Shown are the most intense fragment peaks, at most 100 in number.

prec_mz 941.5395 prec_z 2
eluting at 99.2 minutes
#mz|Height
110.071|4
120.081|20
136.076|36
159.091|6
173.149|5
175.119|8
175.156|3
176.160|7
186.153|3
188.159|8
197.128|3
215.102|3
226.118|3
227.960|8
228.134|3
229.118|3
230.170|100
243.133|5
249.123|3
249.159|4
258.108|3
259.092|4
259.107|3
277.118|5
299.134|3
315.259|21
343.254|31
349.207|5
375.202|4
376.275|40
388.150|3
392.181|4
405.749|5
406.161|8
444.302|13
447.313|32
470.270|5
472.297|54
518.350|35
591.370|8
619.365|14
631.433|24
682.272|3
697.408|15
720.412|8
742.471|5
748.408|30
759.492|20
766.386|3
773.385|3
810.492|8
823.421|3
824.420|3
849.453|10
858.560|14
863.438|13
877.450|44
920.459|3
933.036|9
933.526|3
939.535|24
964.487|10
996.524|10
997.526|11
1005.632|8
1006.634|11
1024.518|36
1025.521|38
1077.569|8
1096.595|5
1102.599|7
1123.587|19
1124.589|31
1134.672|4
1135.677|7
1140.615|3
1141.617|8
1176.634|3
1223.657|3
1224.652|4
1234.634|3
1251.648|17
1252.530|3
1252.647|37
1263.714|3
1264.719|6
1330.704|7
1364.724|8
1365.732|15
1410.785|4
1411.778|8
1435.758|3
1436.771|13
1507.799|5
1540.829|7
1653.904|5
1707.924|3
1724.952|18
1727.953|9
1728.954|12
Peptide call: (tmt)-LEFEEFVQLAAK(tmt)
Estimated probability: 99%
Could also be: n/a
Mods: a TMT 6/10/11-plex tag on the N-terminus and a TMT 6/10/11-plex tag on K12; Mass error: -0.5 ppm; Cleavages seen: 11 of 11; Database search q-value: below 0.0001; Protein's organism: Drosophila melanogaster
Peak labels: imm. F = 120.081 | int. VQ = 228.134 | cleaved tag = 230.170 | int. EF-CO = 249.123 | int. EE = 259.092 | int. EF-H2O = 259.107 | int. EF = 277.118 | a1+ = 315.259 | b1+ = 343.254 | int. FVQ = 375.202 | y1+ = 376.275 | int. EFE-H2O = 388.150 | int. EFE = 406.161 | a2+ = 444.302 | y2+ = 447.313 | b2+ = 472.297 | y3+ = 518.350 | a3+ = 591.370 | b3+ = 619.365 | y4+ = 631.433 | a4+ = 720.412 | y5-NH3+ = 742.471 | b4+ = 748.408 | y5+ = 759.492 | a5+ = 849.453 | y6+ = 858.560 | b5+ = 877.450 | a6+ = 996.524 | a6+ isotope = 997.526 | y7+ = 1005.632 | b6+ = 1024.518 | b6+ isotope = 1025.521 | b7+ = 1123.587 | y8+ = 1134.672 | a8+ = 1223.657 | a8+ isotope = 1224.652 | b8+ = 1251.648 | y9+ = 1263.714 | b9+ = 1364.724 | y10+ = 1410.785 | b10+ = 1435.758

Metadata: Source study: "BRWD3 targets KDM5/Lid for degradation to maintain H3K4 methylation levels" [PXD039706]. The sample was taken from Drosophila melanogaster. 18-24 h embryos lysed in NP40 buffer; anti-HA magnetic bead IP; methanol/chloroform precipitation, trypsin digestion, TMT10plex labelling, pooled; MudPIT (C18/SCX) nanoLC-MS/MS with data-dependent HCD on Orbitrap. The proteins underwent trypsin digestion. For these measurements the instrument was Orbitrap Fusion and fragmentation was done by HCD.